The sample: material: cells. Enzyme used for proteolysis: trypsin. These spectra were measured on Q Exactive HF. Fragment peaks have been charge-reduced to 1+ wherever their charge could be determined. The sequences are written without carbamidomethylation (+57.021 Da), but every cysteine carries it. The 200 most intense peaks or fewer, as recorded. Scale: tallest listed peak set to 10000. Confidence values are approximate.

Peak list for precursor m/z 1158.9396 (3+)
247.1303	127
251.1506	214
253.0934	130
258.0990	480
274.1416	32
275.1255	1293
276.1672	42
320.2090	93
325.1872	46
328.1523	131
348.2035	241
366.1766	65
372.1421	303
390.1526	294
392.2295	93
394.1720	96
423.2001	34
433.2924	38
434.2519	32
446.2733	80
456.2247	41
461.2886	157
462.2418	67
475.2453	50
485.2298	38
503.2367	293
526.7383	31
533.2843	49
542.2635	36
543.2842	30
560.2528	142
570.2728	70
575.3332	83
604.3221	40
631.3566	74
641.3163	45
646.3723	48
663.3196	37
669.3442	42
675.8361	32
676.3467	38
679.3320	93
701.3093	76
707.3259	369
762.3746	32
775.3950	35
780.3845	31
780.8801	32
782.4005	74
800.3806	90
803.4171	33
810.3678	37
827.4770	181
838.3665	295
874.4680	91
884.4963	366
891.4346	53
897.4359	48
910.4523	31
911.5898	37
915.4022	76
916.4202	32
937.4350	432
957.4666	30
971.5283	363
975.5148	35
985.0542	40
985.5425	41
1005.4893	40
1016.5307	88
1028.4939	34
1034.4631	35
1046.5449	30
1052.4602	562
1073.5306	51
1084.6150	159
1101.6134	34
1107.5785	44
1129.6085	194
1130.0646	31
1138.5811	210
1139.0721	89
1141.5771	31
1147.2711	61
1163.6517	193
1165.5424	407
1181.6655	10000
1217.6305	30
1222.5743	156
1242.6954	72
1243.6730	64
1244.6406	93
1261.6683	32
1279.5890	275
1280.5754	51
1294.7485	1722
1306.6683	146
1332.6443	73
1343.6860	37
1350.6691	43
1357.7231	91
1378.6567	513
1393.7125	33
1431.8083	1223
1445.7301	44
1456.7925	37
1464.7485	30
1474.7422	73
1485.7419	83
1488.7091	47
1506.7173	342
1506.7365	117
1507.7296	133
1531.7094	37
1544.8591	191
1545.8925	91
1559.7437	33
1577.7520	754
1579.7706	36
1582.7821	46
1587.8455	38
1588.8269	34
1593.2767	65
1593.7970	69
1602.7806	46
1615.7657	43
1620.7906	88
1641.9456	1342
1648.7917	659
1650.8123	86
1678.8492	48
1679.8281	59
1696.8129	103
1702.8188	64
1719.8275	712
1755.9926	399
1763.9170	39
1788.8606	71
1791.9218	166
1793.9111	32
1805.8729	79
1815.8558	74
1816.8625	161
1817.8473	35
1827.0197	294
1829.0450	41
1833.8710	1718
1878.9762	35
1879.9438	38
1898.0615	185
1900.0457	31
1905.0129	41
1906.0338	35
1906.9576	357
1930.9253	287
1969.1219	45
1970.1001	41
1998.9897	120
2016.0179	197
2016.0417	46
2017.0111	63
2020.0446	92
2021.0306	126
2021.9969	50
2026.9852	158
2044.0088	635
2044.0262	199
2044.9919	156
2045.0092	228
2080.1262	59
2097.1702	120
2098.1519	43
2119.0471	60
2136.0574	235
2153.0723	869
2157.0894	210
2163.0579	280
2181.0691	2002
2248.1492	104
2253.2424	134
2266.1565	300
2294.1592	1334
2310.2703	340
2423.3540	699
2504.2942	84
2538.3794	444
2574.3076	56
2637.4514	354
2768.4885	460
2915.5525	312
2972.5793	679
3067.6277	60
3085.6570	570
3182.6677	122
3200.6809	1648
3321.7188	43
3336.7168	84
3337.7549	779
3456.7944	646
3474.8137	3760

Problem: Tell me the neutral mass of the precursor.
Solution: 3473.797 Da; that is (m/z − 1.00728) times 3.

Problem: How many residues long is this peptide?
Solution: The peptide has 34 residues.

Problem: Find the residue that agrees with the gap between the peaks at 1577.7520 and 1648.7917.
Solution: Observed difference: 71.0397. Matching residue: alanine (A). Residue mass: 71.0371.

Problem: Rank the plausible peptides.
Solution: HHDLGFMVDLGGVQAAANPLHIPLSGPVANAVTR, 0.99

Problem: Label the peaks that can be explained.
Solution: 247.1303: a2 | 251.1506: LH internal | 253.0934: HD internal | 275.1255: b2 | 276.1672: y2 | 325.1872: NPL internal | 348.2035: PLH internal | 366.1766: HDL internal | 372.1421: b3-H2O | 390.1526: b3 | 423.2001: HDLG internal | 446.2733: y4 | 461.2886: PLHI internal | 475.2453: a4 | 485.2298: b4-H2O | 503.2367: b4 | 526.7383: b9(2+) | 543.2842: y5-NH3 | 560.2528: b5 | 631.3566: y6 | 679.3320: a6 | 707.3259: b6 | 810.3678: a7 | 827.4770: y8 | 838.3665: b7 | 884.4963: y9 | 937.4350: b8 | 971.5283: y10 | 985.0542: y20(2+) | 1052.4602: b9 | 1084.6150: y11 | 1138.5811: b22-H2O(2+) | 1163.6517: y12-H2O | 1165.5424: b10 | 1181.6655: y12 | 1222.5743: b11 | 1279.5890: b12 | 1294.7485: y13 | 1350.6691: a13 | 1378.6567: b13 | 1431.8083: y14 | 1488.7091: b14-H2O | 1506.7173: b14 | 1507.7296: b14 13C | 1559.7437: b15-H2O | 1577.7520: b15 | 1620.7906: a16 | 1641.9456: y16 | 1648.7917: b16 | 1719.8275: b17 | 1755.9926: y17 | 1805.8729: a18 | 1815.8558: b18-H2O | 1816.8625: b18-H2O 13C | 1827.0197: y18 | 1833.8710: b18 | 1898.0615: y19 | 1930.9253: b19 | 2016.0179: a20 | 2017.0111: a20 13C | 2026.9852: b20-NH3 | 2044.0088: b20 | 2045.0092: b20 13C | 2080.1262: y21-NH3 | 2097.1702: y21 | 2153.0723: a21 | 2163.0579: b21-H2O | 2181.0691: b21 | 2253.2424: y23 | 2266.1565: a22 | 2294.1592: b22 | 2310.2703: y24 | 2423.3540: y25 | 2504.2942: b24 | 2538.3794: y26 | 2574.3076: b25-NH3 | 2637.4514: y27 | 2768.4885: y28 | 2972.5793: y30 | 3085.6570: y31 | 3200.6809: y32 | 3337.7549: y33 | 3474.8137: precursor

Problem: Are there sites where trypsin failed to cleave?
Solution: The peptide contains none.

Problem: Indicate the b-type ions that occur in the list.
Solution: b2, b3, b4, b5, b6, b7, b8, b9, b10, b11, b12, b13, b14, b15, b16, b17, b18, b19, b20, b21, b22 and b24.

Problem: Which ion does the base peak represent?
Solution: m/z: 1181.6655 | Ion: y12 | Description: the last 12 residues (PLSGPVANAVTR), charge 1+

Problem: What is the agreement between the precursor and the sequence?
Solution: The mass error is -0.6 ppm, as the calculated m/z is 1158.9403.